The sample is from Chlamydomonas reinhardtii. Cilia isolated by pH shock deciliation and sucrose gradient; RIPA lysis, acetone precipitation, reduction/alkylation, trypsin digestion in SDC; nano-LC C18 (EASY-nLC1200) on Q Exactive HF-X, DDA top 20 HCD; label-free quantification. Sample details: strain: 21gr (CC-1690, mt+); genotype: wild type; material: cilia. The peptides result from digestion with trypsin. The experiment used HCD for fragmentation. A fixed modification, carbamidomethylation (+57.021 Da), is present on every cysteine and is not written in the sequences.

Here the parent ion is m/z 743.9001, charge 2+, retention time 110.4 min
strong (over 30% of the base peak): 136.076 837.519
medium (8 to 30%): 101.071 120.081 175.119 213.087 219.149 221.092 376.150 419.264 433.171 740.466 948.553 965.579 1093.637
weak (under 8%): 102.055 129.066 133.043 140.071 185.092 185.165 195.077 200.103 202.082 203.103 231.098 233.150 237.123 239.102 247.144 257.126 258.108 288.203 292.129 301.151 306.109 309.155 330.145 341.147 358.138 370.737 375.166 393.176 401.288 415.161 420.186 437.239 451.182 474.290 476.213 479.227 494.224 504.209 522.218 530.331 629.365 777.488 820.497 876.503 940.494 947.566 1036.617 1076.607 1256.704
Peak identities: 175.119 = y1 | 288.203 = y2 | 401.288 = y3 | 530.331 = y4 | 740.466 = y6 | 370.737 = y6^2 | 837.519 = y7 | 419.264 = y7^2 | 965.579 = y8 | 1036.617 = y9 | 1093.637 = y10 | 1256.704 = y11 | 231.098 = b2 | 451.182 = b4 | 522.218 = b5 | 820.497 = y7-17 | 947.566 = y8-18 | 948.553 = y8-17 | 474.290 = y8-18^2 | 1076.607 = y10-17 | 213.087 = b2-18 | 376.150 = b3-18 | 433.171 = b4-18 | 504.209 = b5-18 | 102.055 = a1 | 203.103 = a2 | 494.224 = a5 | 129.066 = internal-GA | 200.103 = internal-AQ | 221.092 = internal-YG | 257.126 = internal-GAQ | 292.129 = internal-YGA | 393.176 = internal-TYGA | 420.186 = internal-YGAQ | 437.239 = internal-PPIE | 101.071 = Q immonium | 136.076 = Y immonium
Sequences that fit: {"ETYGAQPPIELLR": 0.99}
Modified residues: none
Chemical formula: C67H107N17O21
Precursor error: +2.0 ppm
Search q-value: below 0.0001
Order not shown by the fragments: E1-T2, P8-I9